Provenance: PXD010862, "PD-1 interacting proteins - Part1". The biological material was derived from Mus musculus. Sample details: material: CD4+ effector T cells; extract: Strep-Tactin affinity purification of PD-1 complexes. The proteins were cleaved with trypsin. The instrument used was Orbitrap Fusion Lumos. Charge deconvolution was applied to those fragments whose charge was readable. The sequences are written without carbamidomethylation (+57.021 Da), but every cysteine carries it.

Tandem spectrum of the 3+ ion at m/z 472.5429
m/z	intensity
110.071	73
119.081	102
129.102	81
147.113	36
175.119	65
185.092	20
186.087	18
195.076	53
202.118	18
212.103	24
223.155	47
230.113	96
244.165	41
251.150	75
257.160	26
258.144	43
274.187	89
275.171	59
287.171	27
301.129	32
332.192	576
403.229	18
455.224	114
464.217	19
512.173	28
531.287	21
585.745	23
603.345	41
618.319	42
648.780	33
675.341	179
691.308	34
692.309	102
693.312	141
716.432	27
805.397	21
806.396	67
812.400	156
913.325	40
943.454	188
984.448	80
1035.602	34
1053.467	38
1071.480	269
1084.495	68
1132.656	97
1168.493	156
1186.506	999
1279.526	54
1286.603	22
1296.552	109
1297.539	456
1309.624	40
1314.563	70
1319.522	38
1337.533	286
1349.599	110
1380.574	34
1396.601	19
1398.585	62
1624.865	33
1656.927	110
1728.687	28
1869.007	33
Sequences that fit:
1. TQDSGDHGSQEVR, 99%
Share of listed intensity explained: 49%
Backbone bonds with an ion: 12 of 12
From protein: Ladinin-1 (Lad1, P57016)
Order not fixed by the main ion series: none
Annotated peaks:
1186.51 → y11
1297.54 → y12-NH3
1071.48 → y10
675.34 → y6
812.40 → y7
1168.49 → y11-H2O
1296.55 → y12-H2O
230.11 → b2
274.19 → y2
984.45 → y9
110.07 → imm H
1314.56 → y12
175.12 → y1
618.32 → y5
1053.47 → y10-H2O
648.78 → y12-H2O(2+)
257.16 → y2-NH3
212.10 → b2-H2O
531.29 → y4
464.22 → y8(2+)
202.12 → y3(2+)
403.23 → y3